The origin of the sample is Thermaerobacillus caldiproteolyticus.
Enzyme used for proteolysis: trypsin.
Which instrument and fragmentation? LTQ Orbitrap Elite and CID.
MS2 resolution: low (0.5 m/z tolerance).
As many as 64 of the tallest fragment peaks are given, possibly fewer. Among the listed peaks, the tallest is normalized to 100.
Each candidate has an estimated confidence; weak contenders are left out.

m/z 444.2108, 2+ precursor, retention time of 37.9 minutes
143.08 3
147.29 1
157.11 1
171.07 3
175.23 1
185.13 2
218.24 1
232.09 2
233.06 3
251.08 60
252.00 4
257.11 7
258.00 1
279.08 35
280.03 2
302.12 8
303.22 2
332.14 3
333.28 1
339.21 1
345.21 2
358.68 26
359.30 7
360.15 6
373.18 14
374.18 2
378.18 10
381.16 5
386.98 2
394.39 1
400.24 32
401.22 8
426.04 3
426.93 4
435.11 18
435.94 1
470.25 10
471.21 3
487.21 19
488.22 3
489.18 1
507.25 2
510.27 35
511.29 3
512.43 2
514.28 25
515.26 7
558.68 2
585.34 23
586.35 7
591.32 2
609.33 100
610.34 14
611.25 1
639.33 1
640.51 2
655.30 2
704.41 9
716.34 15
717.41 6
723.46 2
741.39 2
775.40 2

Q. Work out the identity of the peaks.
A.
y3 +YAK	381.16
y4 +E	510.27
y5 +V	609.33
b2 +DY	279.08
b3 +V	378.18
b4 +E	507.25
b6 +YA	741.39
a2	251.08
precursor-H2O 2+	435.11
y4 isotope	511.29
y5 isotope	610.34

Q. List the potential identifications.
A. DYVEYAK
Estimated probability: 0.99

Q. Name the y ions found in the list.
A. y3, y4 and y5.